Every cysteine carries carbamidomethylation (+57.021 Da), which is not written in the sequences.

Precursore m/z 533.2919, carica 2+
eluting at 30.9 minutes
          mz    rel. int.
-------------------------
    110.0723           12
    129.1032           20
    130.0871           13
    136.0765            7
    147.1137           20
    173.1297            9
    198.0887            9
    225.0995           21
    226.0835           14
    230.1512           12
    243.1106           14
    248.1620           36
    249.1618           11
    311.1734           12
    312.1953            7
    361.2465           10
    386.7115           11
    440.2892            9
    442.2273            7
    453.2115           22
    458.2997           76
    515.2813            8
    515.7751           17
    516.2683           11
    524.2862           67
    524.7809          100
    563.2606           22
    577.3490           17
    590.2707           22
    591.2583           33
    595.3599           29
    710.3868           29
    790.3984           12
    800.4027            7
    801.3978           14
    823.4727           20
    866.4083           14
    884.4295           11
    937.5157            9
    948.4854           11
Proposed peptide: QNIDHPLTK
Est. probability: 99%
Could also be: n/a
Chemical formula: C46H76N14O15 | Calculated monoisotopic mass: 1064.5615 Da | Source protein: Semaphorin-6D (SEMA6D, Q8NFY4) | Protein positions: 854-862 | Taxon: Homo sapiens | Measured neutral mass: 1064.569 Da | Stretches of unproven order: none
Matched peaks: 110.0723 is immonium H, 129.1032 is y1-H2O, 130.0871 is y1-NH3, 147.1137 is y1, 225.0995 is b2-H2O, 226.0835 is b2-NH3, 230.1512 is y2-H2O, 243.1106 is b2, 248.1620 is y2, 312.1953 is internal PLT, 361.2465 is y3, 440.2892 is y4-H2O, 453.2115 is b4-H2O, 458.2997 is y4, 524.2862 is prec-H2O++, 524.7809 is prec-NH3++, 577.3490 is y5-H2O, 590.2707 is b5-H2O, 591.2583 is b5-NH3, 595.3599 is y5, 710.3868 is y6, 800.4027 is b7-H2O, 801.3978 is b7-NH3, 823.4727 is y7, 937.5157 is y8

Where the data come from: Species: Homo sapiens. Fragmentation: HCD.